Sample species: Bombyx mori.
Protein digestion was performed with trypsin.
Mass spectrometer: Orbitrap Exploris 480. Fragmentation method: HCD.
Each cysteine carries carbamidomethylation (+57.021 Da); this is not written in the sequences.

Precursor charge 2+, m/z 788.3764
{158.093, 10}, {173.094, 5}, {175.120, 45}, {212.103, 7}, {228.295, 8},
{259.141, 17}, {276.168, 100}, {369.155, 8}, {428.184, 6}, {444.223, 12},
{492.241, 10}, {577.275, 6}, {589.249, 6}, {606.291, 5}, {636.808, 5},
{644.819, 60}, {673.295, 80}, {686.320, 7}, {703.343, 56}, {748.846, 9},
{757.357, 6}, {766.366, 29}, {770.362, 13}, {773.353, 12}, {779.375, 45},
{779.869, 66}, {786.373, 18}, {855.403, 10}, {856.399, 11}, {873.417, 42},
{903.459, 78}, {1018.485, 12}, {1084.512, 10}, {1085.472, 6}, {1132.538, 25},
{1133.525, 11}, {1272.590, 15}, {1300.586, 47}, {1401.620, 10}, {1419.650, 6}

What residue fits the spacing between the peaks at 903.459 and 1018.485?
Taking the difference yields 115.026, in agreement with aspartate (D), residue mass 115.027.

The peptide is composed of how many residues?
Its length is 14 residues.

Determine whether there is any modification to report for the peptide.
Modifications to report: none.

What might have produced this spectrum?
1) ATDRNDLSPNSETR | 0.99

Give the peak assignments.
175.12 (y1), 276.17 (y2), 492.24 (y4), 606.29 (y5), 703.34 (y6), 903.46 (y8), 1018.49 (y9), 1132.54 (y10), 644.82 (y11(2+)), 173.09 (b2), 444.22 (b4), 673.30 (b6), 786.37 (b7), 873.42 (b8), 1084.51 (b10), 1300.59 (b12), 1401.62 (b13), 158.09 (y1-NH3), 259.14 (y2-NH3), 686.32 (y6-NH3), 773.35 (y7-NH3), 855.40 (b8-H2O), 577.28 (b11-H2O(2+)), 1272.59 (a12), 779.38 (p-H2O(2+)), 779.87 (p-NH3(2+)), 212.10 (internal PN), 428.18 (internal PNSE), 856.40 (b8-H2O isotope)